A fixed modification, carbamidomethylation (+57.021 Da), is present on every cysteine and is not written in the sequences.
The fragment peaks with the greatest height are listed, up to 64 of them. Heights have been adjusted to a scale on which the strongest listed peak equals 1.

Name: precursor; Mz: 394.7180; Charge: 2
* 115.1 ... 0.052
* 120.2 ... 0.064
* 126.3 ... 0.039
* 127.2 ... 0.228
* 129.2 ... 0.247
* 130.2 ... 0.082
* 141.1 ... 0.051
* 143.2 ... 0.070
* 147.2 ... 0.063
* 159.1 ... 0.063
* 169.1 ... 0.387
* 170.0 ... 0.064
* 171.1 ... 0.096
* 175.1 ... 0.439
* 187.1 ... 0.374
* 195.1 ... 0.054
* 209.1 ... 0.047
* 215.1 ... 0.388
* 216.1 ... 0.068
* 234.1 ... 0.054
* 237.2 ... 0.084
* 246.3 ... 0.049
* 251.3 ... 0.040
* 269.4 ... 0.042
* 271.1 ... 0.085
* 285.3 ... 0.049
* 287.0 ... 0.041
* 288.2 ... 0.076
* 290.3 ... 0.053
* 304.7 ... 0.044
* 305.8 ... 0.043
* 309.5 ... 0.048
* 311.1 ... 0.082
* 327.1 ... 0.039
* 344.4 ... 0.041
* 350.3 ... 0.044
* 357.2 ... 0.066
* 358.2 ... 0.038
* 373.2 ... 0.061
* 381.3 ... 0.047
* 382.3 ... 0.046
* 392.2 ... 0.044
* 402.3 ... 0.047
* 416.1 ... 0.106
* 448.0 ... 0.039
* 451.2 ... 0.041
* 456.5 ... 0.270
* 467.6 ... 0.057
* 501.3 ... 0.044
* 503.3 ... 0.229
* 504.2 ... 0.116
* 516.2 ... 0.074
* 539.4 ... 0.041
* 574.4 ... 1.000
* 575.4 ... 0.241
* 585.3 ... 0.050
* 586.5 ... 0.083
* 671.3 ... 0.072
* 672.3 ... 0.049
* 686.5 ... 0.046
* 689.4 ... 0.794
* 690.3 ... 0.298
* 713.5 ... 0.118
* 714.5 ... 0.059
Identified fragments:
ion	m/z
y1 +R	175.1
y2 +I	288.2
y3 +Q	416.1
y4 +S	503.3
y5 +A	574.4
y6 +D	689.4
b2 +VD	215.1
b4 +AS	373.2
b5 +Q	501.3
y2-NH3	271.1
y6-H2O	671.3
a2	187.1
y5+i	575.4
y6+i	690.3
Leading candidate: VDASQIR, probability 99%
Modifications: none
Explained intensity: 53%
Bonds covered: 6 of 6
Observed mass: 787.421 Da
Stretches of unproven order: none

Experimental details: The analysed material came from Methylorubrum extorquens PA1. Recorded for this sample: strain: PA1; material: bacterial cells. Proteins were digested with trypsin. Acquired on Orbitrap Fusion with HCD. The fragment scans are low resolution (about ±0.5 m/z).